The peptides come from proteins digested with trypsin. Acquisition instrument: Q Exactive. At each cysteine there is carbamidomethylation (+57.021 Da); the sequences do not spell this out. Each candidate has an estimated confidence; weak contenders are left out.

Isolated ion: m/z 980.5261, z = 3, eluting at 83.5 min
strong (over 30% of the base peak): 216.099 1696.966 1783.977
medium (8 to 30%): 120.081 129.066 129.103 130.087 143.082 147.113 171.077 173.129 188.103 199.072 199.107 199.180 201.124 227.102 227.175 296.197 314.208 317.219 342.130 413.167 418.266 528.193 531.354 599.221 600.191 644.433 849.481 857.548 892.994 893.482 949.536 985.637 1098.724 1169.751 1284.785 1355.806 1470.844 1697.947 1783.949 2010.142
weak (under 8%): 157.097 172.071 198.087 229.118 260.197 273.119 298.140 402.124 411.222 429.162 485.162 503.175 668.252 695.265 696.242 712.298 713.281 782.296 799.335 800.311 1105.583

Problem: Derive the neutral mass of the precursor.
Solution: 2938.556 Da; that is (m/z − 1.00728) times 3.

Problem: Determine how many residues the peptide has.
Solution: The peptide has 28 residues.

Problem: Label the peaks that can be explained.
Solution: y1 +K = 147.113; y2 +L = 260.197; y3 +G = 317.219; y4 +T = 418.266; y5 +L = 531.354; y6 +L = 644.433; y8 +NV = 857.548; y9 +K = 985.637; y10 +L = 1098.724; y11 +A = 1169.751; y12 +D = 1284.785; y13 +A = 1355.806; y14 +D = 1470.844; y16 +PE = 1696.966; y17 +S = 1783.977; y19 +IL = 2010.142; b2 +NT = 216.099; b3 +G = 273.119; y1-H2O = 129.103; y1-NH3 = 130.087; y4-NH3 2+ = 201.124; y6-NH3 2+ = 314.208; b2-H2O = 198.087; b2-NH3 = 199.072; b5-NH3 = 485.162; b6-NH3 = 600.191; b7-H2O = 712.298; b7-NH3 = 713.281; b8-NH3 = 800.311; a2 = 188.103; int(GN) = 172.071; int(PE-CO) = 199.107; int(II-CO) = 199.180; int(PE) = 227.102; int(II) = 227.175; int(DL) = 229.118; int(PED) = 342.130; int(GNDD) = 402.124; int(PEDA) = 413.167; int(SPED) = 429.162; int(PEDAD) = 528.193

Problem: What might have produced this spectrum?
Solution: NTGNDDLSIILSPEDADALKNVLLTGLK, almost certain, 99%

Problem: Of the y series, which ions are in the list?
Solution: y1, y2, y3, y4, y5, y6, y8, y9, y10, y11, y12, y13, y14, y16, y17 and y19.